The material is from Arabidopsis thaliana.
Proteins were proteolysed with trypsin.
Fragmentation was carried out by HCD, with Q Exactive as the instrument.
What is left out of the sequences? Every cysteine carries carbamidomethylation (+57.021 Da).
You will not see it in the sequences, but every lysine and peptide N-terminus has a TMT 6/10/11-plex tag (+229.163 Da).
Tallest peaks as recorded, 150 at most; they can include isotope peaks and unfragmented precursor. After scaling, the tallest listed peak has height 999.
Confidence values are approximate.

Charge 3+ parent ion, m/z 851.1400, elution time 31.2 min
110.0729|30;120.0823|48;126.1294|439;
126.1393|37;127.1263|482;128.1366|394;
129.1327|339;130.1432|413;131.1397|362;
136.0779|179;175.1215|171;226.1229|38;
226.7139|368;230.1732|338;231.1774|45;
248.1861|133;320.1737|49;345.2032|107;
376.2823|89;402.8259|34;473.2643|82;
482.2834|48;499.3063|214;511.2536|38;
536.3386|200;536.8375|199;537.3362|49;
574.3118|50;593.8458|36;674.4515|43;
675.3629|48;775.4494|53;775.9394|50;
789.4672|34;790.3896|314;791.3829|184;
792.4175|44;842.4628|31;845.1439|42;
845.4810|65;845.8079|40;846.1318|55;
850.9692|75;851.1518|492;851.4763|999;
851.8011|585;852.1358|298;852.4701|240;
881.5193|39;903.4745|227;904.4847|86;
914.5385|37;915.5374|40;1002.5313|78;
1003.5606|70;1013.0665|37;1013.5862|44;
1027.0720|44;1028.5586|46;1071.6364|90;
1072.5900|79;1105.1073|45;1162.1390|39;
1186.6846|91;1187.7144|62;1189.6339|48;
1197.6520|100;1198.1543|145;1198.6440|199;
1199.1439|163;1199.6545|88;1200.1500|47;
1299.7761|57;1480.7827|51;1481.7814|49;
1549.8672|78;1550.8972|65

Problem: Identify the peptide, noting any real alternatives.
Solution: DQTTDLVSYIDSQKPQVR, 99%

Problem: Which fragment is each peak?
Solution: 126.1294 reporter | 127.1263 reporter | 128.1366 reporter | 129.1327 reporter | 130.1432 reporter | 131.1397 reporter | 136.0779 imm Y | 175.1215 y1 | 226.1229 int PQ | 230.1732 cleaved tag | 231.1774 cleaved tag iso1 | 345.2032 b1 | 473.2643 b2 | 482.2834 y4-NH3 | 499.3063 y4 | 536.3386 y7 2+ | 536.8375 y7 2+ iso1 | 537.3362 y7 2+ iso2 | 574.3118 b3 | 593.8458 y8 2+ | 675.3629 b4 | 775.4494 y11 2+ | 775.9394 y11 2+ iso1 | 790.3896 b5 | 791.3829 b5 iso1 | 845.1439 precursor-H2O 3+ | 845.4810 precursor-H2O 3+ iso1 | 845.8079 precursor-H2O 3+ iso2 | 846.1318 precursor-H2O 3+ iso3 | 851.1518 precursor 3+ | 851.4763 precursor 3+ iso1 | 851.8011 precursor 3+ iso2 | 852.1358 precursor 3+ iso3 | 881.5193 y13 2+ | 903.4745 b6 | 904.4847 b6 iso1 | 1002.5313 b7 | 1027.0720 b14 2+ | 1186.6846 y8 | 1299.7761 y9 | 1480.7827 b11 | 1481.7814 b11 iso1 | 1549.8672 y11

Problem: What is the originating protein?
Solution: UDP-glycosyltransferase 71B1 (UGT71B1, Q9LSY9), residues 69 to 86 (shared; other genes: 2).